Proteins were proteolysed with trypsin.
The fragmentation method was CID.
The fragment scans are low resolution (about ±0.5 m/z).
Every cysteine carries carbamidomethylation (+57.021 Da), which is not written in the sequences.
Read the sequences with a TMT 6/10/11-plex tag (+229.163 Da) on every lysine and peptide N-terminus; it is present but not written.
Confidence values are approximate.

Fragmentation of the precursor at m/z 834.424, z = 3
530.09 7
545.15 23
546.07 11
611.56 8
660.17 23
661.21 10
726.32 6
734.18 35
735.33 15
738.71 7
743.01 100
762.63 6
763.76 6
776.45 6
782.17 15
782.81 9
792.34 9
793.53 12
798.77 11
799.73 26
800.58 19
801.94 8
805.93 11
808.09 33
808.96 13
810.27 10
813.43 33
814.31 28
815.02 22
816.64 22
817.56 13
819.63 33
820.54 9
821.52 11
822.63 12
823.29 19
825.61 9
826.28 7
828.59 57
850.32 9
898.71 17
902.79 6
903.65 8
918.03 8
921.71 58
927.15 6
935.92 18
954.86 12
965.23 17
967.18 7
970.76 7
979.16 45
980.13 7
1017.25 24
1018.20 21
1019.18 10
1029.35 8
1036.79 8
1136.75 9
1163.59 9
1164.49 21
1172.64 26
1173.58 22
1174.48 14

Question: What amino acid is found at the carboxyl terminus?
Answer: Arginine [R].

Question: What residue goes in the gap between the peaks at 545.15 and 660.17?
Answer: The separation is 115.02, consistent with aspartate (D) at residue mass 115.03.

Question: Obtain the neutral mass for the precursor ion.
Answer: Evaluating 3 × (m/z − 1.00728) gives 2500.250 Da.

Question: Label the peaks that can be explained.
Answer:
- 545.15: b3
- 546.07: b3 isotope
- 660.17: b4
- 661.21: b4 isotope
- 743.01: y11++
- 828.59: prec-H2O+++
- 921.71: y14++
- 979.16: y15++
- 1017.25: b7

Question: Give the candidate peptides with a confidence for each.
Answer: {"SIDDLEDQLYHQLEQNRR": "99%"}

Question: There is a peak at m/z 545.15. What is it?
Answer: You are looking at b3 at m/z 545.15, which corresponds to the first 3 residues (SID), charge 1+.

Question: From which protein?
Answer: Tropomyosin 1, alpha (Tpm1, E9Q452), residues 252 to 269.

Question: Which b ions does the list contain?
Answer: b3, b4 and b7.

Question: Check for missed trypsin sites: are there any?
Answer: The sequence shows 1: after R17.